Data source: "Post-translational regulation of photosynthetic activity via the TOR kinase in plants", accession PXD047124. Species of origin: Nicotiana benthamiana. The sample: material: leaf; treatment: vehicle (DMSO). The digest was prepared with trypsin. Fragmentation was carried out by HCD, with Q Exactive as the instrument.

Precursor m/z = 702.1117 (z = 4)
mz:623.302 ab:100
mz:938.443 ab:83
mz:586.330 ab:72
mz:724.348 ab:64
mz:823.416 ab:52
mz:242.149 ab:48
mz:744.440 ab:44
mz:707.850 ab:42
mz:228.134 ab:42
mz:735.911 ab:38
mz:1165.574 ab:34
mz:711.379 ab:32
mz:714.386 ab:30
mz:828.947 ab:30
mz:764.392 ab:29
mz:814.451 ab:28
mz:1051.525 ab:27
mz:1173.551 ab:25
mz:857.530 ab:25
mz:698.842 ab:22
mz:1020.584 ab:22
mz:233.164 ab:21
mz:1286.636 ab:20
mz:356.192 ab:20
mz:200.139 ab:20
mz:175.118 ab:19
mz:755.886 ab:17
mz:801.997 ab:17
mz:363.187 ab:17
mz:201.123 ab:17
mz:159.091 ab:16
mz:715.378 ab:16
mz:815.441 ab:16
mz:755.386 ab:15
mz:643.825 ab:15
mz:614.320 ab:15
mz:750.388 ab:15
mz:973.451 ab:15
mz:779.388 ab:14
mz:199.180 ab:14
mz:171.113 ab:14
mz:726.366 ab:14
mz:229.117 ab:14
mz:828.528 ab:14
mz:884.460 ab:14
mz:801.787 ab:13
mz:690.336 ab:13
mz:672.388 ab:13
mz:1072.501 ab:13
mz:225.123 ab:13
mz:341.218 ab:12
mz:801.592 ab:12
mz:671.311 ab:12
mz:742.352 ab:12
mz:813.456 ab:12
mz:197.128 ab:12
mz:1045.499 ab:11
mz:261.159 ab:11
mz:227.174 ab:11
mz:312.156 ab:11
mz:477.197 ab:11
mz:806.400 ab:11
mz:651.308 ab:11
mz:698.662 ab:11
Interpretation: LQSDSGTVNRVEQLLNLDVTPYTDK
ID confidence: good
Competing matches: -
Mods: none; Formula: C120H197N33O44; Calculated mass: 2804.4192 Da; Matched intensity: 51%; Bond coverage: 11 of 24; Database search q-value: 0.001; Precursor neutral mass: 2804.418 Da; Specificity: one end was not made by the enzyme
Labelled peaks: 199.180: internal LL-CO, 200.139: internal LN-CO, 201.123: internal TV, 225.123: b2-NH3, 227.174: internal LL, 228.134: internal LN, 229.117: internal VE, 242.149: b2, 312.156: y5(2+), 341.218: internal LLN, 363.187: y3, 477.197: internal PYTD, 623.302: y5, 643.825: b12(2+), 698.842: b13-H2O(2+), 707.850: b13(2+), 724.348: y6, 755.386: b14-H2O(2+), 755.886: b14-NH3(2+), 764.392: b14(2+), 806.400: y7-NH3, 823.416: y7, 938.443: y8, 1051.525: y9, 1165.574: y10, 1286.636: b12